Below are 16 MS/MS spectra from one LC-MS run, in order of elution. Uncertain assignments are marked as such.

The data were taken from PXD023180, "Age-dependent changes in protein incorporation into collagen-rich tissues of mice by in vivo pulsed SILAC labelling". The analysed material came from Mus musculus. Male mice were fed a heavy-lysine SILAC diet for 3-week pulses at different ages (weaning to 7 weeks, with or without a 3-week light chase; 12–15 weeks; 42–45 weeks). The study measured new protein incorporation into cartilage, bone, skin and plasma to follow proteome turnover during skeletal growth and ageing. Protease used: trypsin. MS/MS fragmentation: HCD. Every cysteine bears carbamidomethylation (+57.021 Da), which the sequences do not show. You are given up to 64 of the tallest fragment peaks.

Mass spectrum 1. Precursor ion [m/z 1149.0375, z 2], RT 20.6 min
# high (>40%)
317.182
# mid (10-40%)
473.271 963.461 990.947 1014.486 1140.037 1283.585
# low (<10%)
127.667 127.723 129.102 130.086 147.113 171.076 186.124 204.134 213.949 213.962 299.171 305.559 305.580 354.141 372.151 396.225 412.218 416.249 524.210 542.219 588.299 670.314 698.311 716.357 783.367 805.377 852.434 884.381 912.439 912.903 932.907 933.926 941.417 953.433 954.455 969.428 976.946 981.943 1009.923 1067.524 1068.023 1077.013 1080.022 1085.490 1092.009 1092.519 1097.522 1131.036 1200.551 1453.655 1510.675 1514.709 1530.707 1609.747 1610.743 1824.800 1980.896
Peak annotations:
| m/z | ion |
|---|---|
| 147.113 | y1 +K |
| 204.134 | y2 +G |
| 317.182 | y3 +P(ox) |
| 416.249 | y4 +V |
| 473.271 | y5 +G |
| 588.299 | y6 +D |
| 716.357 | y8 +GA |
| 1014.486 | y12 |
| 1200.551 | y14 +GE |
| 1514.709 | y17 +GEK |
| 963.461 | y21^2 |
| 1092.009 | y24^2 +P(ox)GS |
| 372.151 | b5 |
| 542.219 | b7 +P(ox)G |
| 783.367 | b9 +P(ox)K |
| 969.428 | b11 +GE |
| 1097.522 | b12 +K |
| 1283.585 | b14 +GE |
| 1453.655 | b16 +P(ox)G |
| 1510.675 | b17 +G |
| 1824.800 | b21 |
| 912.903 | b21^2 |
| 941.417 | b22^2 +G |
| 1980.896 | b23 +V |
| 990.947 | b23^2 |
| 129.102 | y1-18 |
| 130.086 | y1-17 |
| 186.124 | y2-18 |
| 299.171 | y3-18 |
| 954.455 | y21-18^2 |
| 354.141 | b5-18 |
| 524.210 | b7-18 |
| 932.907 | b22-17^2 |
| 981.943 | b23-18^2 |
| 1140.037 | prec-18^2 |
| 171.076 | int. GP(ox) |
| 412.218 | int. P(ox)GP(ox)K |
Candidate: GGP(ox)GSP(ox)GP(ox)KGEKGEP(ox)GGAGADGVP(ox)GK
Estimated probability: 0.70

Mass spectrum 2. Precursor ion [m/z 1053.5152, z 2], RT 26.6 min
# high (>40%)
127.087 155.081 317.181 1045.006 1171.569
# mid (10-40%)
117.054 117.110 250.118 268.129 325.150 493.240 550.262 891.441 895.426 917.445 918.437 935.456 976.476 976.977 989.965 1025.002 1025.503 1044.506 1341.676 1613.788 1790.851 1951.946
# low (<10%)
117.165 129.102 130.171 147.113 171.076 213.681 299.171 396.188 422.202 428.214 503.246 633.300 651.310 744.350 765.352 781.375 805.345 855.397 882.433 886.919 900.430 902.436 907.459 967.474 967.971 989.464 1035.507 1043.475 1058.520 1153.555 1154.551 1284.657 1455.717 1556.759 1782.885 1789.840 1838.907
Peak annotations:
| m/z | ion |
|---|---|
| 147.113 | y1 +K |
| 317.181 | y3 +P(ox)G |
| 503.246 | y5 +GE |
| 744.350 | y8 +GPS |
| 1058.520 | y11 +GTR |
| 1171.569 | y12 +P(ox) |
| 1284.657 | y13 +I |
| 1341.676 | y14 +G |
| 1455.717 | y15 +N |
| 1556.759 | y16 +T |
| 1613.788 | y17 +G |
| 891.441 | y19^2 +PA |
| 1838.907 | y20 +G |
| 1951.946 | y21 +P(ox) |
| 976.476 | y21^2 |
| 1025.002 | y22^2 +P |
| 155.081 | b2 +GP |
| 268.129 | b3 +P(ox) |
| 325.150 | b4 +G |
| 422.202 | b5 +P |
| 493.240 | b6 +A |
| 550.262 | b7 +G |
| 651.310 | b8 +T |
| 765.352 | b9 +N |
| 935.456 | b11 +GI |
| 1789.840 | b20 |
| 895.426 | b20^2 |
| 129.102 | y1-18 |
| 299.171 | y3-18 |
| 428.214 | y4-18 |
| 1153.555 | y12-18 |
| 1154.551 | y12-17 |
| 967.474 | y21-18^2 |
| 967.971 | y21-17^2 |
| 250.118 | b3-18 |
| 633.300 | b8-18 |
| 805.345 | b10-17 |
| 917.445 | b11-18 |
| 918.437 | b11-17 |
| 886.919 | b20-17^2 |
| 127.087 | a2 |
| 907.459 | a11 |
| 1044.506 | prec-18^2 |
| 1045.006 | prec-17^2 |
| 171.076 | int. P(ox)G |
| 396.188 | int. P(ox)GPAG |
| 976.977 | y21^2 isotope |
| 1025.503 | y22^2 isotope |
| 1790.851 | b20 isotope |
Candidate: GPP(ox)GPAGTNGIP(ox)GTRGPSGEP(ox)GK
Estimated probability: 0.75

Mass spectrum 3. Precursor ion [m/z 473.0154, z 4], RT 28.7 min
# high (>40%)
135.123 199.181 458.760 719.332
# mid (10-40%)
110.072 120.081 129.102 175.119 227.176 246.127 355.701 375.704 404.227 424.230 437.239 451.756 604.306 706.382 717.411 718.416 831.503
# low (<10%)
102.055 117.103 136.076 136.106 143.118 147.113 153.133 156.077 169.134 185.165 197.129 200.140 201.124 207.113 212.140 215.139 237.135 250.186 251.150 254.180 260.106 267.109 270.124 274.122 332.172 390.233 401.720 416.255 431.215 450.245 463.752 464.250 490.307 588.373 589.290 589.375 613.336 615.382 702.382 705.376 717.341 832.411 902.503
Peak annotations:
| m/z | ion |
|---|---|
| 153.133 | y1 +K(+6) |
| 254.180 | y2 +T |
| 490.307 | y4 +HV |
| 706.382 | y6 +SE |
| 902.503 | y8 +PV |
| 451.756 | y8^2 |
| 702.382 | y12^2 |
| 260.106 | b2 +VC |
| 135.123 | y1-18 |
| 136.106 | y1-17 |
| 102.055 | E immonium |
| 110.072 | H immonium |
Candidate: VCLLHEK(+6)TPVSEHVTK(+6)
Estimated probability: 0.90
Calculated monoisotopic mass: 1888.0279 Da
Error: +2.4 ppm
Share of listed intensity explained: 19%
Taxon: Mus musculus

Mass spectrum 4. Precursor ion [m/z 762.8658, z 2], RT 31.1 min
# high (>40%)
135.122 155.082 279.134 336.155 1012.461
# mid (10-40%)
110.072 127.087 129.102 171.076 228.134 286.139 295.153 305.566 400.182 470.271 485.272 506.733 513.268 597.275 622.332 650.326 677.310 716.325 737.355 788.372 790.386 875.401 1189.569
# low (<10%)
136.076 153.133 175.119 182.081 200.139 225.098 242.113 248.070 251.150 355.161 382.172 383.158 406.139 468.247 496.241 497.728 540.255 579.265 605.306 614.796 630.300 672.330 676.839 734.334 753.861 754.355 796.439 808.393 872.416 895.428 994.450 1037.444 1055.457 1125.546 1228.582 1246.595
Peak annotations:
| m/z | ion |
|---|---|
| 182.081 | y1 +Y |
| 279.134 | y2 +P |
| 336.155 | y3 +G |
| 470.271 | y4 +K(+6) |
| 630.300 | y5 +C |
| 788.372 | y7 +AS |
| 875.401 | y8 +S |
| 1012.461 | y9 +H |
| 506.733 | y9^2 |
| 1125.546 | y10 +I |
| 676.839 | y12^2 +LN |
| 286.139 | b3 +GDL |
| 400.182 | b4 +N |
| 513.268 | b5 +I |
| 650.326 | b6 +H |
| 737.355 | b7 +S |
| 808.393 | b8 +A |
| 895.428 | b9 +S |
| 1055.457 | b10 +C |
| 1189.569 | b11 +K(+6) |
| 1246.595 | b12 +G |
| 672.330 | b13^2 +P |
| 994.450 | y9-18 |
| 497.728 | y9-18^2 |
| 382.172 | b4-18 |
| 383.158 | b4-17 |
| 496.241 | b5-17 |
| 790.386 | b8-18 |
| 1037.444 | b10-18 |
| 1228.582 | b12-18 |
| 614.796 | b12-18^2 |
| 485.272 | a5 |
| 622.332 | a6 |
| 753.861 | prec-18^2 |
| 754.355 | prec-17^2 |
| 127.087 | int. GP-28 |
| 155.082 | int. GP |
| 200.139 | int. LN-28 |
| 225.098 | int. HS |
| 228.134 | int. LN |
| 248.070 | int. SC |
| 251.150 | int. IH |
| 295.153 | int. CK(+6) |
| 406.139 | int. SASC |
| 110.072 | H immonium |
| 136.076 | Y immonium |
Candidate: GDLNIHSASCK(+6)GPY
Estimated probability: 0.99
Calculated monoisotopic mass: 1523.7134 Da
Error: +2.4 ppm
Share of listed intensity explained: 79%
Taxon: Mus musculus

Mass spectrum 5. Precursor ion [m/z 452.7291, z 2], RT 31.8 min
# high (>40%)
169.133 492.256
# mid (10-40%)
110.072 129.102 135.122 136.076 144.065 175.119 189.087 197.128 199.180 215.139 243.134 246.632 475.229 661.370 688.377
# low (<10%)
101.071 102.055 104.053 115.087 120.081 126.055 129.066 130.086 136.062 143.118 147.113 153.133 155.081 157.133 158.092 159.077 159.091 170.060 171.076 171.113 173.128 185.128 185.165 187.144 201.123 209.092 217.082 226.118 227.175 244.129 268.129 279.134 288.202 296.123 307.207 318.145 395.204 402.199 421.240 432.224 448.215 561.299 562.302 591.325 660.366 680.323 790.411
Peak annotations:
| m/z | ion |
|---|---|
| 175.119 | y1 +R |
| 395.204 | y3 +GY |
| 492.256 | y4 +P |
| 246.632 | y4^2 |
| 591.325 | y5 +V |
| 688.377 | y6 +P |
| 217.082 | b2 +DT |
| 158.092 | y1-17 |
| 475.229 | y4-17 |
| 296.123 | b3-18 |
| 189.087 | a2 |
| 318.145 | int. PGY |
| 136.076 | Y immonium |
Candidate: DTPVPGYR
Estimated probability: 0.99
Calculated monoisotopic mass: 903.4450 Da
Error: -1.5 ppm
Share of listed intensity explained: 39%

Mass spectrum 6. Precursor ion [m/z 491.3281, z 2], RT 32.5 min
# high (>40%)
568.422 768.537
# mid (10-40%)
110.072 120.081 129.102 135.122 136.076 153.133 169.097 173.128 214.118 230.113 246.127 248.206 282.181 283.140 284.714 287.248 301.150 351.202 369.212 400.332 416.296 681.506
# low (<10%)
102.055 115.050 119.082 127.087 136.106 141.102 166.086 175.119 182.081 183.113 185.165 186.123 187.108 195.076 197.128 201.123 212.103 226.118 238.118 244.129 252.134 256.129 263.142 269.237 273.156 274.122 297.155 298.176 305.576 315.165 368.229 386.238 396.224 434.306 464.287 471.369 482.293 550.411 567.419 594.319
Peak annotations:
| m/z | ion |
|---|---|
| 153.133 | y1 +K(+6) |
| 287.248 | y2 +K(+6) |
| 400.332 | y3 +L |
| 471.369 | y4 +A |
| 568.422 | y5 +P |
| 284.714 | y5^2 |
| 681.506 | y6 +L |
| 768.537 | y7 +S |
| 434.306 | y8^2 +V |
| 115.050 | b2 +GG |
| 214.118 | b3 +V |
| 301.150 | b4 +S |
| 135.122 | y1-18 |
| 136.106 | y1-17 |
| 269.237 | y2-18 |
| 283.140 | b4-18 |
| 396.224 | b5-18 |
| 186.123 | a3 |
| 273.156 | a4 |
| 141.102 | int. PA-28 |
| 169.097 | int. PA |
| 173.128 | int. SL-28 |
| 183.113 | int. SL-18 |
| 187.108 | int. VS |
| 201.123 | int. SL |
| 226.118 | int. GVS-18 |
| 244.129 | int. GVS |
| 248.206 | int. LK(+6) |
| 282.181 | int. LPA |
| 298.176 | int. SLP |
| 369.212 | int. SLPA |
| 416.296 | int. PALK(+6) |
Candidate: GGVSLPALK(+6)K(+6)
Estimated probability: 0.99
Calculated monoisotopic mass: 980.6421 Da
Error: -0.5 ppm
Share of listed intensity explained: 71%

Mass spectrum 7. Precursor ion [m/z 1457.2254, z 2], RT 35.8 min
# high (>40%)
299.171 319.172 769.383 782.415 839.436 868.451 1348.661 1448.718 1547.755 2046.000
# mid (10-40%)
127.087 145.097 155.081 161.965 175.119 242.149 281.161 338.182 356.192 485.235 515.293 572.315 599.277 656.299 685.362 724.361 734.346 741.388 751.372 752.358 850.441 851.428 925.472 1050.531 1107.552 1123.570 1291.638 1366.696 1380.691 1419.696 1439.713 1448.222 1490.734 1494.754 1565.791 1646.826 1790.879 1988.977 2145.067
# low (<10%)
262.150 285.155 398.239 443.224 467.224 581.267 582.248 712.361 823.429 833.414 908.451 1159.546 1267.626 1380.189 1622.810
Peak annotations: none
Candidate: no peptide assigned

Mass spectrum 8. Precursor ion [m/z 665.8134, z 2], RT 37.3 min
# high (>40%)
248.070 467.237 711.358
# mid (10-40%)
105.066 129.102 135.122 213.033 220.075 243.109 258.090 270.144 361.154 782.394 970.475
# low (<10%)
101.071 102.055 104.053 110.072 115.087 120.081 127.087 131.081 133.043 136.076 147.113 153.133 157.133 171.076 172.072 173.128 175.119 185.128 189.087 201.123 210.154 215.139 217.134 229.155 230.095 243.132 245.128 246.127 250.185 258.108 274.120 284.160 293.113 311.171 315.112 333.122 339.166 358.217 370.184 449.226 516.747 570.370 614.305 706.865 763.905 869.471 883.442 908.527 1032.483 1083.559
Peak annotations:
| m/z | ion |
|---|---|
| 153.133 | y1 +K(+6) |
| 210.154 | y2 +G |
| 370.184 | y3 +C |
| 467.237 | y4 +P |
| 614.305 | y5 +F |
| 711.358 | y6 +P |
| 782.394 | y7 +A |
| 883.442 | y8 +T |
| 970.475 | y9 +S |
| 1083.559 | y10 +I |
| 248.070 | b2 +SC |
| 361.154 | b3 +I |
| 135.122 | y1-18 |
| 449.226 | y4-18 |
| 220.075 | a2 |
| 171.076 | int. ST-18 |
| 173.128 | int. IS-28 |
| 189.087 | int. ST |
| 201.123 | int. IS |
| 217.134 | int. PF-28 |
| 230.095 | int. PC-28 |
| 245.128 | int. PF |
| 246.127 | int. CI-28 |
| 258.090 | int. PC |
| 270.144 | int. TAP |
| 274.120 | int. CI |
| 315.112 | int. PCG |
| 120.081 | F immonium |
| 133.043 | C(cam) immonium |
Candidate: SCISTAPFPCGK(+6)
Estimated probability: 0.99
Calculated monoisotopic mass: 1329.6153 Da
Error: -2.3 ppm
Share of listed intensity explained: 65%
Taxon: Mus musculus

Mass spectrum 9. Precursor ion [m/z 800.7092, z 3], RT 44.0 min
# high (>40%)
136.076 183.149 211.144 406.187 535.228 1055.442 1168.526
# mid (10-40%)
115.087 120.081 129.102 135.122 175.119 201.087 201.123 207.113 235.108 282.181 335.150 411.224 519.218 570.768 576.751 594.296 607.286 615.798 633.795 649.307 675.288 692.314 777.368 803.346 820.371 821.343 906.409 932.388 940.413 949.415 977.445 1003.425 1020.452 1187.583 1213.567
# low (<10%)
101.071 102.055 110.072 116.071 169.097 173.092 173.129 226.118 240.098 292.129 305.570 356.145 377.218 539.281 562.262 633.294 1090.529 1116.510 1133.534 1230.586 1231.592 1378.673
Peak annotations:
| m/z | ion |
|---|---|
| 175.119 | y1 +R |
| 335.150 | y2 +C |
| 406.187 | y3 +A |
| 535.228 | y4 +E |
| 820.371 | y6 +Q(deam)R |
| 949.415 | y7 +E |
| 1020.452 | y8 +A |
| 1133.534 | y9 +L |
| 1230.586 | y10 +P |
| 615.798 | y10^2 |
| 235.108 | b2 +AY |
| 940.413 | b8 |
| 1055.442 | b9 +D |
| 1168.526 | b10 +L |
| 633.294 | b11^2 +P |
| 1378.673 | b12 +L |
| 803.346 | y6-17 |
| 932.388 | y7-17 |
| 1003.425 | y8-17 |
| 1116.510 | y9-17 |
| 1213.567 | y10-17 |
| 607.286 | y10-17^2 |
| 519.218 | b9-18^2 |
| 207.113 | a2 |
| 173.092 | int. AE-28 |
| 183.149 | int. LP-28 |
| 201.087 | int. AE |
| 211.144 | int. LP |
| 282.181 | int. PLA |
| 411.224 | int. PLAE |
| 102.055 | E immonium |
| 120.081 | F immonium |
| 136.076 | Y immonium |
| 633.795 | b11^2 isotope |
| 1231.592 | y10 isotope |
Candidate: AYTGREFDDLPLAEQ(deam)REACR as its M+2 isotope
Estimated probability: 0.90
Calculated monoisotopic mass: 2397.1019 Da
Share of listed intensity explained: 71%
Taxon: Mus musculus

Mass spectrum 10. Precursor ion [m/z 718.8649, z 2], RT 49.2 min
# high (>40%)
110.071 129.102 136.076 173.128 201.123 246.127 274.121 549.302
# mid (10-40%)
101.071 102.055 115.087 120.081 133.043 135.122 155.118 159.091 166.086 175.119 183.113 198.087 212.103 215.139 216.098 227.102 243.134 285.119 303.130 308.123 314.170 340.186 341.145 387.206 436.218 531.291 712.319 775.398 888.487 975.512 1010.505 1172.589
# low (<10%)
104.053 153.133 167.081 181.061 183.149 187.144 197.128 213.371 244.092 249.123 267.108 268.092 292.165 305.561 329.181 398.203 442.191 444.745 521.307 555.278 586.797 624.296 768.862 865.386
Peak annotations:
| m/z | ion |
|---|---|
| 308.123 | b3 +SGY |
| 436.218 | b4 +K |
| 549.302 | b5 +I |
| 775.398 | b7 +PE |
| 888.487 | b8 +L |
| 444.745 | b8^2 |
| 975.512 | b9 +S |
| 531.291 | b5-18 |
| 1172.589 | b11-18 |
| 586.797 | b11-18^2 |
| 521.307 | a5 |
| 285.119 | int. SQS-18 |
| 303.130 | int. SQS |
| 329.181 | int. LSQ |
| 340.186 | int. IPE |
| 555.278 | int. PELSQ |
| 101.071 | Q immonium |
| 102.055 | E immonium |
| 136.076 | Y immonium |
Candidate: SGYKIPELSQSLD
Estimated probability: 0.99
Calculated monoisotopic mass: 1435.7195 Da
Error: -2.9 ppm
Share of listed intensity explained: 30%

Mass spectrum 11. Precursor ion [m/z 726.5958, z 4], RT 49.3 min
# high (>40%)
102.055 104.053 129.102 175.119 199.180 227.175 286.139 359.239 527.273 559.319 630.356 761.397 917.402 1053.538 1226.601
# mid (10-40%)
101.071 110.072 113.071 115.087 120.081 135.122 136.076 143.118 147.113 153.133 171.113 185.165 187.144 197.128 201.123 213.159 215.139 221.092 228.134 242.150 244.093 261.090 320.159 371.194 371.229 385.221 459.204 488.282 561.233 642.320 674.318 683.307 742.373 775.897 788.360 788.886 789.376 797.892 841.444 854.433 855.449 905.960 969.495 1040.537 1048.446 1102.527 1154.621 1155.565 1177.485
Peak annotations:
| m/z | ion |
|---|---|
| 175.119 | y1 +R |
| 359.239 | y3 +AL |
| 488.282 | y4 +E |
| 559.319 | y5 +A |
| 630.356 | y6 +A |
| 761.397 | y7 +M |
| 742.373 | y13^2 |
| 561.233 | b5 |
| 674.318 | b6 +L |
| 788.360 | b7 +N |
| 917.402 | b8 +E |
| 459.204 | b8^2 |
| 1048.446 | b9 +M |
| 1177.485 | b10 +E |
| 1102.527 | y10-17 |
| 797.892 | y14-17^2 |
| 854.433 | y15-17^2 |
| 286.139 | int. GDL |
| 371.194 | int. EIQ |
| 101.071 | Q immonium |
| 102.055 | E immonium |
| 104.053 | M immonium |
| 110.072 | H immonium |
Candidate: KMEGDLNEMEIQLNHSN(deam)RMAAEALR as its M+2 isotope
Estimated probability: 0.55
Alternative assignments: KMEGDLNEMEIQLN(deam)HSNRMAAEALR as its M+2 isotope [0.35]

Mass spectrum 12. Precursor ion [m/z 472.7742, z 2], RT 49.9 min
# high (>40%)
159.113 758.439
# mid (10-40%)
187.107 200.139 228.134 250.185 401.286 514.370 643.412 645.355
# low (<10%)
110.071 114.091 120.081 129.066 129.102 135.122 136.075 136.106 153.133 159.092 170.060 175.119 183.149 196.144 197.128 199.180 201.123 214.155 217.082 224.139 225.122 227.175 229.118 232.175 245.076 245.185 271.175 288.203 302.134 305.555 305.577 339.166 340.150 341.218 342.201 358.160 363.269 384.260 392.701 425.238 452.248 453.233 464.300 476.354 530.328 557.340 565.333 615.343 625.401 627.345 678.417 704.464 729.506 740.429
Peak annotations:
| m/z | ion |
|---|---|
| 288.203 | y2 +RL |
| 401.286 | y3 +I |
| 514.370 | y4 +I |
| 643.412 | y5 +E |
| 758.439 | y6 +D |
| 187.107 | b2 +SV |
| 302.134 | b3 +D |
| 114.091 | y1-18 |
| 271.175 | y2-17 |
| 384.260 | y3-17 |
| 625.401 | y5-18 |
| 740.429 | y6-18 |
| 159.113 | a2 |
| 199.180 | int. II-28 |
| 217.082 | int. DE-28 |
| 227.175 | int. II |
| 245.076 | int. DE |
| 340.150 | int. DEI-18 |
| 358.160 | int. DEI |
Candidate: SVDEIIRL
Estimated probability: 0.99
Calculated monoisotopic mass: 943.5338 Da
Error: +0.0 ppm
Share of listed intensity explained: 56%
Taxon: Mus musculus

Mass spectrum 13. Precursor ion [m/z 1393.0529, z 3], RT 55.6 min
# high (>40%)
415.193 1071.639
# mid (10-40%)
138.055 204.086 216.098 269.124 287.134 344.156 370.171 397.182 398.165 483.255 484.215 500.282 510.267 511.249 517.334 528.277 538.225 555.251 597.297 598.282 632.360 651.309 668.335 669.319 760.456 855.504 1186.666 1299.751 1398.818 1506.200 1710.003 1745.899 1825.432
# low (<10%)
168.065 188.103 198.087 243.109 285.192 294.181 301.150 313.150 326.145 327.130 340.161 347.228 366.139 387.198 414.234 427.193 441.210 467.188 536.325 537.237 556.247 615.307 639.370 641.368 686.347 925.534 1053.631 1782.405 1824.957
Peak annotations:
| m/z | ion |
|---|---|
| 347.228 | y3 +TVK |
| 517.334 | y5 +GL |
| 632.360 | y6 +D |
| 760.456 | y7 +K |
| 1071.639 | y10 +PTI |
| 536.325 | y10^2 |
| 1186.666 | y11 +D |
| 1299.751 | y12 +L |
| 1398.818 | y13 +V |
| 1710.003 | y16 +PTI |
| 855.504 | y16^2 |
| 1745.899 | y32^2 |
| 216.098 | b2 +NT |
| 287.134 | b3 +A |
| 344.156 | b4 +G |
| 415.193 | b5 +A |
| 528.277 | b6 +I |
| 615.307 | b7 +S |
| 686.347 | b8 +A |
| 1053.631 | y10-18 |
| 641.368 | y12-18^2 |
| 198.087 | b2-18 |
| 269.124 | b3-18 |
| 326.145 | b4-18 |
| 327.130 | b4-17 |
| 397.182 | b5-18 |
| 398.165 | b5-17 |
| 510.267 | b6-18 |
| 511.249 | b6-17 |
| 597.297 | b7-18 |
| 598.282 | b7-17 |
| 668.335 | b8-18 |
| 669.319 | b8-17 |
| 188.103 | a2 |
| 387.198 | a5 |
| 500.282 | a6 |
| 301.150 | int. KDG |
| 414.234 | int. IKDG |
| 639.370 | int. PTIVLD |
Candidate: NTAGAISAPSESTGTIICKDEYEAPTIVLDPTIKDGLTVK as its M+1 isotope
Estimated probability: 0.90
Calculated monoisotopic mass: 4175.1195 Da
Share of listed intensity explained: 71%
Taxon: Mus musculus

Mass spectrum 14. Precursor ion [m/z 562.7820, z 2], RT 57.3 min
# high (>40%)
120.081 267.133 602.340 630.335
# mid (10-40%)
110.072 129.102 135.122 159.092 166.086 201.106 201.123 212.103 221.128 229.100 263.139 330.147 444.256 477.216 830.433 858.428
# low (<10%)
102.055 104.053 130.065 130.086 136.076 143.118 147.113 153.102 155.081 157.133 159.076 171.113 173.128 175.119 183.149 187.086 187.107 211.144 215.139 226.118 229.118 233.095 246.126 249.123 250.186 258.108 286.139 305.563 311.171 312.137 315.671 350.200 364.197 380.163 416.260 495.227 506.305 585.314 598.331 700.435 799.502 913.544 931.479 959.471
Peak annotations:
| m/z | ion |
|---|---|
| 166.086 | y1 +F |
| 267.133 | y2 +T |
| 495.227 | y4 +PM |
| 444.256 | b4 |
| 630.335 | b5 +W |
| 315.671 | b5^2 |
| 364.197 | b6^2 +P |
| 858.428 | b7 +M |
| 959.471 | b8 +T |
| 249.123 | y2-18 |
| 380.163 | y3-18 |
| 477.216 | y4-18 |
| 416.260 | a4 |
| 602.340 | a5 |
| 830.433 | a7 |
| 931.479 | a8 |
| 173.128 | int. SL-28 |
| 201.106 | int. PM-28 |
| 201.123 | int. SL |
| 229.100 | int. PM |
| 233.095 | int. MT |
| 312.137 | int. PMT-18 |
| 330.147 | int. PMT |
| 104.053 | M immonium |
| 120.081 | F immonium |
| 159.092 | W immonium |
Candidate: RSSLWPMTF
Estimated probability: 0.98
Calculated monoisotopic mass: 1123.5485 Da
Error: +0.9 ppm
Share of listed intensity explained: 65%
Taxon: Mus musculus

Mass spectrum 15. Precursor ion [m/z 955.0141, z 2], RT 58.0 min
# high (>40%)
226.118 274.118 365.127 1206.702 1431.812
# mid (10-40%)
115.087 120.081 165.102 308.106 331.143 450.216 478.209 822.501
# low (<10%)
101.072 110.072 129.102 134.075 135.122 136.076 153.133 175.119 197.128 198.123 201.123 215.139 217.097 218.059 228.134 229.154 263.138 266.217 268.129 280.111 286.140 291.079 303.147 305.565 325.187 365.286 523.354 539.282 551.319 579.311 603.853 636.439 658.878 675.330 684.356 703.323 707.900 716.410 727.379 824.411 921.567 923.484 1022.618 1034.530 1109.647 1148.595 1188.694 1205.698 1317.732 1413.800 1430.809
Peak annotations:
| m/z | ion |
|---|---|
| 153.133 | y1 +K(+6) |
| 266.217 | y2 +L |
| 365.286 | y3 +V |
| 523.354 | y5 +GT |
| 636.439 | y6 +L |
| 822.501 | y8 +GE |
| 921.567 | y9 +V |
| 1022.618 | y10 +T |
| 1109.647 | y11 +S |
| 1206.702 | y12 +P |
| 603.853 | y12^2 |
| 1431.812 | y14 +PQ |
| 716.410 | y14^2 |
| 308.106 | b2 +FC |
| 365.127 | b3 +G |
| 478.209 | b4 +L |
| 703.323 | b6 +PQ |
| 135.122 | y1-18 |
| 1188.694 | y12-18 |
| 1317.732 | y13-17 |
| 658.878 | y13-18^2 |
| 1413.800 | y14-18 |
| 707.900 | y14-17^2 |
| 280.111 | a2 |
| 450.216 | a4 |
| 675.330 | a6 |
| 198.123 | int. PQ-28 |
| 201.123 | int. TV |
| 218.059 | int. CG |
| 226.118 | int. PQ |
| 268.129 | int. PST-18 |
| 286.140 | int. PST |
| 331.143 | int. CGL |
| 101.072 | Q immonium |
| 120.081 | F immonium |
Candidate: FCGLPQPSTVGELGTVLK(+6)
Estimated probability: 0.99
Calculated monoisotopic mass: 1908.0122 Da
Error: +0.8 ppm
Share of listed intensity explained: 75%
Taxon: Mus musculus

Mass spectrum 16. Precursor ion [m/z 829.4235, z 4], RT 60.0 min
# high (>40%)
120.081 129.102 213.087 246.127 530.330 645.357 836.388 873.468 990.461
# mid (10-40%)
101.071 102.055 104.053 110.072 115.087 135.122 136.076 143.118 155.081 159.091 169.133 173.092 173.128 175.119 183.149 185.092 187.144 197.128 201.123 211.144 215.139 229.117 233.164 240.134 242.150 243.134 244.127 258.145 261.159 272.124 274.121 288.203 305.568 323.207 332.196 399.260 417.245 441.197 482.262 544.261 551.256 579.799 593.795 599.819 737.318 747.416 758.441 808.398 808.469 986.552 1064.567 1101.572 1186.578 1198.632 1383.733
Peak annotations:
| m/z | ion |
|---|---|
| 175.119 | y1 +R |
| 288.203 | y2 +L |
| 417.245 | y3 +E |
| 530.330 | y4 +L |
| 645.357 | y5 +D |
| 758.441 | y6 +L |
| 873.468 | y7 +D |
| 986.552 | y8 +I |
| 1101.572 | y9 +D |
| 1198.632 | y10 +P |
| 599.819 | y10^2 |
| 551.256 | b6 |
| 737.318 | b8 +AD |
| 836.388 | b9 +V |
| 990.461 | b11 +PG |
| 544.261 | b12^2 +P |
| 1186.578 | b13 +V |
| 593.795 | b13^2 |
| 101.071 | a2 |
| 808.398 | a9 |
| 155.081 | int. PG |
| 169.133 | int. VP-28 |
| 185.092 | int. PD-28 |
| 197.128 | int. VP |
| 201.123 | int. VE-28 |
| 213.087 | int. PD |
| 215.139 | int. LE-28 |
| 229.117 | int. VE |
| 240.134 | int. EK-18 |
| 243.134 | int. LE |
| 258.145 | int. EK |
| 441.197 | int. PDID |
| 102.055 | E immonium |
| 104.053 | M immonium |
| 110.072 | H immonium |
Candidate: AGVGEHADVPGPVMVEEKLEAPDIDLDLELR as its M+1 isotope
Estimated probability: 0.99
Calculated monoisotopic mass: 3312.6548 Da
Share of listed intensity explained: 60%